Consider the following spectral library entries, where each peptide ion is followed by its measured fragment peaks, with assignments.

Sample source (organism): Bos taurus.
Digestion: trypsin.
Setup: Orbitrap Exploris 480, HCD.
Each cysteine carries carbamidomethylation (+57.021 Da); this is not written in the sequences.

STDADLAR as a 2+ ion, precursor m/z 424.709
  pk 110.071 19
  pk 112.087 7 (imm. R-NH3)
  pk 115.086 15
  pk 116.070 44
  pk 120.065 6
  pk 120.081 40
  pk 127.086 21
  pk 129.102 100
  pk 130.086 23
  pk 136.076 21
  pk 143.081 27
  pk 143.118 9
  pk 145.061 6
  pk 147.113 37
  pk 155.081 14
  pk 158.092 8 (y1-NH3)
  pk 159.076 9
  pk 161.092 28 (a2)
  pk 171.076 18 (b2-H2O)
  pk 173.055 6
  pk 175.119 50 (y1)
  pk 187.071 6
  pk 189.087 18 (b2)
  pk 193.097 12
  pk 194.624 7
  pk 199.071 6
  pk 199.107 6
  pk 201.123 9
  pk 204.134 8
  pk 215.139 14
  pk 219.149 9
  pk 220.152 14
  pk 227.066 6
  pk 242.113 7
  pk 245.077 7
  pk 246.181 21
  pk 248.147 8
  pk 249.123 7
  pk 260.140 11
  pk 262.155 10
  pk 274.187 6
  pk 286.103 7 (b3-H2O)
  pk 288.134 21
  pk 302.098 8 (internal DAD)
  pk 317.103 7
  pk 359.240 27 (y3)
  pk 373.111 13
  pk 385.608 7
  pk 389.182 9
  pk 394.121 26
  pk 394.613 12
  pk 396.235 17
  pk 402.697 7
  pk 403.126 27
  pk 474.266 20 (y4)
  pk 490.262 6
  pk 501.312 9
  pk 545.304 36 (y5)
  pk 588.347 6
  pk 602.284 8
  pk 605.288 15
  pk 660.331 67 (y6)
  pk 719.364 12
  pk 734.328 9
How sure: 0.99

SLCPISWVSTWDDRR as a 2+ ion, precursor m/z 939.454
  pk 110.071 8
  pk 116.071 6
  pk 120.081 8
  pk 126.055 14
  pk 127.039 100
  pk 129.102 7
  pk 130.086 7
  pk 133.043 56 (imm. C(cam))
  pk 136.076 7
  pk 138.055 57
  pk 145.049 68
  pk 147.113 9
  pk 163.060 47
  pk 168.066 22
  pk 173.128 15 (a2)
  pk 175.119 29 (y1)
  pk 183.149 13
  pk 186.076 13
  pk 201.123 10 (b2)
  pk 204.087 46
  pk 298.176 7 (internal PIS)
  pk 300.119 7
  pk 331.220 43 (y2)
  pk 361.154 18 (b3)
  pk 371.174 13 (internal LCP)
  pk 446.248 14 (y3)
  pk 458.208 9 (b4)
  pk 506.334 13
  pk 654.311 9 (y10 2+)
  pk 759.378 43 (y12 2+)
  pk 830.384 7 (y6-H2O)
  pk 830.881 10 (y13-NH3 2+)
  pk 839.395 31 (y13 2+)
  pk 917.438 9
  pk 918.406 15 (y7-NH3)
  pk 924.442 7
  pk 930.447 25 (precursor-H2O 2+)
  pk 935.429 7 (y7)
  pk 1017.478 9 (y8-NH3)
  pk 1034.505 6 (y8)
  pk 1087.520 6
  pk 1099.546 7
  pk 1118.563 8
  pk 1127.561 12
  pk 1136.547 6
  pk 1140.561 12
  pk 1141.077 11
  pk 1149.578 27
  pk 1178.579 7
  pk 1187.583 12
  pk 1200.593 11
  pk 1203.560 9 (y9-NH3)
  pk 1209.602 31
  pk 1289.621 7
  pk 1290.587 19 (y10-NH3)
  pk 1307.615 7 (y10)
  pk 1311.140 13
  pk 1361.651 10
  pk 1392.173 12
  pk 1473.188 8
  pk 1481.714 6
  pk 1499.738 8 (y12-H2O)
  pk 1500.726 17 (y12-NH3)
  pk 1721.800 7
How sure: 0.99

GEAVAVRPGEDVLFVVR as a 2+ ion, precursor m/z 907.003
  pk 110.071 29
  pk 120.081 44 (imm. F)
  pk 126.055 14
  pk 129.102 35
  pk 136.076 14
  pk 138.055 28
  pk 143.118 15
  pk 147.113 13
  pk 175.119 76 (y1)
  pk 187.071 15 (b2)
  pk 204.087 15
  pk 218.150 25
  pk 233.165 13
  pk 242.113 10
  pk 257.161 11 (y2-NH3)
  pk 258.108 27 (b3)
  pk 261.160 16
  pk 284.124 9 (internal PGE)
  pk 428.213 11 (b5)
  pk 430.229 33
  pk 519.239 10
  pk 527.282 11 (b6)
  pk 614.315 37
  pk 616.304 14
  pk 626.331 11
  pk 663.329 11
  pk 683.386 20 (b7)
  pk 732.477 53 (y6)
  pk 754.385 12
  pk 770.854 20
  pk 776.354 11
  pk 779.366 35
  pk 802.852 15
  pk 810.395 12
  pk 811.362 32
  pk 813.969 44 (y15 2+)
  pk 821.402 22
  pk 834.412 10
  pk 834.906 19
  pk 843.416 100
  pk 853.401 13
  pk 866.406 10
  pk 866.904 15
  pk 875.411 70
  pk 889.450 13
  pk 897.997 14 (precursor-H2O 2+)
  pk 940.454 17
  pk 1053.536 24 (a11)
  pk 1060.531 17
  pk 1081.528 51 (b11)
  pk 1130.621 63 (y10)
  pk 1166.591 12
  pk 1180.593 12 (b12)
  pk 1200.600 24
  pk 1269.696 16 (y11-NH3)
  pk 1293.680 25 (b13)
  pk 1368.769 10 (y12-NH3)
  pk 1439.814 9
  pk 1440.774 14
  pk 1441.751 15
  pk 1539.821 10 (b15)
  pk 1610.898 13 (a16)
  pk 1638.885 15 (b16)
  pk 1639.899 17 (b16 isotope)
How sure: 0.99